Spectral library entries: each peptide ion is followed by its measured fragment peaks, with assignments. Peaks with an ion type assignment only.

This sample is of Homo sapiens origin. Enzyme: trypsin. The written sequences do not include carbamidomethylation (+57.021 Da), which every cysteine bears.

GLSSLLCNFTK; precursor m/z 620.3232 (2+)
258.1473 4 b3+
327.1661 4 b4-H2O+
345.1719 6 b4+
395.2267 4 y3+
440.2535 16 b5-H2O+
458.2598 5 b5+
482.7430 6 y8-H2O++
509.2706 18 y4+
553.3345 4 b6-H2O+
571.3400 6 b6+
611.3148 7 precursor-H2O++
669.3007 63 y5+
764.3740 4 y6-H2O+
765.3654 4 y6-NH3+
782.3892 100 y6+
895.4653 36 y7+
982.5038 44 y8+
1069.5352 71 y9+
Certainty: near certain, 99%